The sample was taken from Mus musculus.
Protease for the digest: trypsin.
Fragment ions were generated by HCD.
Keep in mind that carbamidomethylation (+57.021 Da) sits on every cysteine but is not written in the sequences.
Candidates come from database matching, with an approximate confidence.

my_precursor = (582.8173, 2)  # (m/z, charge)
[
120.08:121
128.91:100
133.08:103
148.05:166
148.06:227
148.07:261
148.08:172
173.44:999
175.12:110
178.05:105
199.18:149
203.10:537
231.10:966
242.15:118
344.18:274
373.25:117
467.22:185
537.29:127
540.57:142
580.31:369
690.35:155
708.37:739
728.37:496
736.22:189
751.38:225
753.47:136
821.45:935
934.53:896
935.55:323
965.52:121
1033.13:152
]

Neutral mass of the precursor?
(m/z − 1.00728) × 2 = 1163.620 Da.

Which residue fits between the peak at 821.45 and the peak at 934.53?
The gap is 113.08, which matches leucine or isoleucine (L/I), residue mass 113.08.

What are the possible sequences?
TELLQLYER
Estimated probability: 99%

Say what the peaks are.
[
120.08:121 unknown
128.91:100 unknown
133.08:103 unknown
148.05:166 unknown
148.06:227 unknown
148.07:261 unknown
148.08:172 unknown
173.44:999 unknown
175.12:110 y1
178.05:105 unknown
199.18:149 unknown
203.10:537 a2
231.10:966 b2
242.15:118 internal LQ
344.18:274 b3
373.25:117 unknown
467.22:185 y3
537.29:127 unknown
540.57:142 unknown
580.31:369 y4
690.35:155 y5-H2O
708.37:739 y5
728.37:496 unknown
736.22:189 unknown
751.38:225 unknown
753.47:136 unknown
821.45:935 y6
934.53:896 y7
935.55:323 unknown
965.52:121 unknown
1033.13:152 unknown
]

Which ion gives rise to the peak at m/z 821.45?
The peak at m/z 821.45 comes from y6, that is, the last 6 residues (LQLYER), charge 1+.